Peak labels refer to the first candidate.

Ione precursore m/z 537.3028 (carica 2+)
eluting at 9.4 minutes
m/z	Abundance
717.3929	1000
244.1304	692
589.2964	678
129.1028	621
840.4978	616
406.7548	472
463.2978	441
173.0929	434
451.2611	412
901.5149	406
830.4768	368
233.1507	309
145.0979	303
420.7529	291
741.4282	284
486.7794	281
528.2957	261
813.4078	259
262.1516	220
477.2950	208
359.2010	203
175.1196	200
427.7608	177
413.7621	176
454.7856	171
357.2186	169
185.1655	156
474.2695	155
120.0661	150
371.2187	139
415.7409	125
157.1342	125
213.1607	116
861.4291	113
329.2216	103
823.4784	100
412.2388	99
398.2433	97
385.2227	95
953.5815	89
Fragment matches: {"y1": 175.1196, "y4": 474.2695, "y5": 589.2964, "y6": 717.3929, "y6^2": 359.2010, "y7": 830.4768, "y7^2": 415.7409, "y8": 901.5149, "y8^2": 451.2611, "y9^2": 486.7794, "b2": 173.0929, "b3": 244.1304, "b4": 357.2186, "a2": 145.0979, "a4": 329.2216, "p-H2O^2": 528.2957}
Assignment: TAAIKDEVAR 99%
Formula: C45H80N14O16
Theoretical neutral mass: 1072.5877 Da
Residues the ladder does not order: E7-A9

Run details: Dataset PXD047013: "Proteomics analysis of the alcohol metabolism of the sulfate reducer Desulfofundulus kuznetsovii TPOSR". Sample species: Desulfofundulus sp. TPOSR. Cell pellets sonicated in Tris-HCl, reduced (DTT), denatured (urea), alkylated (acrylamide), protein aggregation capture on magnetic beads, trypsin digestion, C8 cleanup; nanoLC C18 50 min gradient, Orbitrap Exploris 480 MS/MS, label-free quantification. For digestion, trypsin was used. Fragmentation was carried out by HCD, with Orbitrap Exploris 480 as the instrument.